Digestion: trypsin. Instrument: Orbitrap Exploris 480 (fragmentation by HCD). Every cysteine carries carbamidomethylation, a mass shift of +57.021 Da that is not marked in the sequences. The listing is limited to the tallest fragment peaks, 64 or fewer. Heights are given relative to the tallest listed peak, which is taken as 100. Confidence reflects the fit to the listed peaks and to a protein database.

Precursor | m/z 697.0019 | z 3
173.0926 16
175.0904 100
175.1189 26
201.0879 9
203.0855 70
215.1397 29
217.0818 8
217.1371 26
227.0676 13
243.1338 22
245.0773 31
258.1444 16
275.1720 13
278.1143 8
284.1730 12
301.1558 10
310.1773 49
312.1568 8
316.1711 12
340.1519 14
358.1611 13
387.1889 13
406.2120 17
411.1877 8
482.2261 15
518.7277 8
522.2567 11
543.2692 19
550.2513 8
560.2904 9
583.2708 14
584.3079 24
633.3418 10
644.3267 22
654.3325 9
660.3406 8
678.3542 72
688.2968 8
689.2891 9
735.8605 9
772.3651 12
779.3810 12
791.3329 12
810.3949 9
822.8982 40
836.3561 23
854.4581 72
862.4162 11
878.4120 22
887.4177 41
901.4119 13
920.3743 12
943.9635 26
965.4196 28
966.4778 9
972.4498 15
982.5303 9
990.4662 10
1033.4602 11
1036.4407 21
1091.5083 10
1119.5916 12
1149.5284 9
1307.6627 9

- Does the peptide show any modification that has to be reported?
  No, there is none to report.

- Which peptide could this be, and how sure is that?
  AMIESSYSTHQPLTHMQK
Chance of being right: 99%

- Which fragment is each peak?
  175.0904 → a2
203.0855 → b2
215.1397 → internal LT
217.0818 → internal ES
243.1338 → internal IE
258.1444 → y2-17
275.1720 → y2
316.1711 → b3
406.2120 → y3
543.2692 → y4
560.2904 → y9^2
644.3267 → y5
654.3325 → y11^2
735.8605 → y12^2
779.3810 → y13^2
822.8982 → y14^2
854.4581 → y7
878.4120 → y15-18^2
887.4177 → y15^2
943.9635 → y16^2
982.5303 → y8
1119.5916 → y9
1307.6627 → y11

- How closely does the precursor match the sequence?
  The mass error is +3.4 ppm, as the calculated m/z is 696.9996.

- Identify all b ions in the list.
  b2 and b3.